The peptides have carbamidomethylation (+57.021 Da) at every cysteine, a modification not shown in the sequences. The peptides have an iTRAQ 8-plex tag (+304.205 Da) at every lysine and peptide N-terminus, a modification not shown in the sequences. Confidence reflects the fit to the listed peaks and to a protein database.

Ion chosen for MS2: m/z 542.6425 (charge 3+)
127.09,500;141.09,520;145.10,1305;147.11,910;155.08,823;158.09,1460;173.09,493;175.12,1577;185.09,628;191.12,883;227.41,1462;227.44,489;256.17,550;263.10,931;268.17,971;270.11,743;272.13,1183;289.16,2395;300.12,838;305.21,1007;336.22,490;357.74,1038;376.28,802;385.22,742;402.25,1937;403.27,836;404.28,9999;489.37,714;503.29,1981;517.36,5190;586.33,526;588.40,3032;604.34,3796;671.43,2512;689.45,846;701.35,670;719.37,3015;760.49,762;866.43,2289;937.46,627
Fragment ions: 175.12 y1 +R; 289.16 y3 +GG; 402.25 y4 +L; 503.29 y5 +T; 604.34 y6 +T; 719.37 y7 +D; 866.43 y8 +F; 937.46 y9 +A; 404.28 b1 +V; 517.36 b2 +L; 588.40 b3 +A; 689.45 b4 +T; 760.49 b5 +A; 158.09 y1-17; 272.13 y3-17; 385.22 y4-17; 586.33 y6-18; 701.35 y7-18; 671.43 b4-18; 376.28 a1; 489.37 a2; 145.10 internal-AT-28; 155.08 internal-AT-18; 173.09 internal-AT; 263.10 internal-FD; 305.21 intact tag
Best hit: VLATAFDTTLGGR (99%)
Modified residues: only the fixed ones
Elemental formula: C65[13C]7H120N19[15N]O22
Explained intensity: 82%
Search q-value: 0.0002
Neutral mass: 1624.906 Da

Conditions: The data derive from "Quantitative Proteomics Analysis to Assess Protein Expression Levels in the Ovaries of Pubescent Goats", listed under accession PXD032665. Species sampled: Capra hircus. Conditions of this sample: strain: Anhui white goat; material: ovary; itraq mix: prepubertal and pubertal ovaries. Proteolytic enzyme: trypsin. What were the spectra measured on? Q Exactive HF.